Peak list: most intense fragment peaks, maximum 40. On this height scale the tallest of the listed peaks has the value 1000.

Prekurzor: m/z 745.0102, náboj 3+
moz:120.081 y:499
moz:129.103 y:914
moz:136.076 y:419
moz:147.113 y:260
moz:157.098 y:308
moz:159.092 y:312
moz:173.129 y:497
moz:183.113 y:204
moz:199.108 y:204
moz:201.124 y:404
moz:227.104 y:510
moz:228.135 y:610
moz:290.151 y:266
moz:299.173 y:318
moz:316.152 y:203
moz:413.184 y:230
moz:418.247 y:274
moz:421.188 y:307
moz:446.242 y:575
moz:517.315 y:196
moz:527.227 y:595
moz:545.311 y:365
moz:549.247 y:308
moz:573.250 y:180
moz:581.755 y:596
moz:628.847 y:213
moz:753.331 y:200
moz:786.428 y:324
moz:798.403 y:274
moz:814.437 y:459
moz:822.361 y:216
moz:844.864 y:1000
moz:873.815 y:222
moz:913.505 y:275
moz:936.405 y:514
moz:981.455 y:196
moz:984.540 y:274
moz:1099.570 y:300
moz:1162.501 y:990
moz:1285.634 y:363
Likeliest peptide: GVAAFVPEWNPENC(+57.02)IQC(+57.02)NK
Probability: 99%
Formula: C97H145N27O30S2
Theoretical neutral mass: 2232.0092 Da
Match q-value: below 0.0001
Measured neutral mass: 2232.009 Da
Order not fixed by the main ion series: G1-V2, P7-N10, P11-E12, C14-I15, C17-N18
Peak annotations:
moz:120.081 y:499 annotation:immonium F
moz:129.103 y:914 annotation:a2
moz:136.076 y:419 annotation:?
moz:147.113 y:260 annotation:y1
moz:157.098 y:308 annotation:b2
moz:159.092 y:312 annotation:immonium W
moz:173.129 y:497 annotation:?
moz:183.113 y:204 annotation:?
moz:199.108 y:204 annotation:int(PE-CO)
moz:201.124 y:404 annotation:?
moz:227.104 y:510 annotation:int(PE)
moz:228.135 y:610 annotation:b3
moz:290.151 y:266 annotation:int(AAF)
moz:299.173 y:318 annotation:b4
moz:316.152 y:203 annotation:?
moz:413.184 y:230 annotation:int(PEW)
moz:418.247 y:274 annotation:a5
moz:421.188 y:307 annotation:y3
moz:446.242 y:575 annotation:b5
moz:517.315 y:196 annotation:a6
moz:527.227 y:595 annotation:int(PEWN)
moz:545.311 y:365 annotation:b6
moz:549.247 y:308 annotation:y4
moz:573.250 y:180 annotation:?
moz:581.755 y:596 annotation:y9²⁺
moz:628.847 y:213 annotation:?
moz:753.331 y:200 annotation:?
moz:786.428 y:324 annotation:?
moz:798.403 y:274 annotation:?
moz:814.437 y:459 annotation:?
moz:822.361 y:216 annotation:y6
moz:844.864 y:1000 annotation:y13²⁺
moz:873.815 y:222 annotation:?
moz:913.505 y:275 annotation:?
moz:936.405 y:514 annotation:y7
moz:981.455 y:196 annotation:?
moz:984.540 y:274 annotation:?
moz:1099.570 y:300 annotation:?
moz:1162.501 y:990 annotation:y9
moz:1285.634 y:363 annotation:?

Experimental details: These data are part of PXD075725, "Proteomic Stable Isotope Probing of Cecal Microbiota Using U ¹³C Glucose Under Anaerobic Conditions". Experimental condition: organism: mouse cecal microbiota; treatment: 100% U-13C glucose labelling; medium: deoxygenated M9 medium with 0.3 g/L sodium thioglycolate; setting: anaerobic incubation. Protease used: trypsin. Spectra from Orbitrap Fusion Lumos, fragmentation method HCD.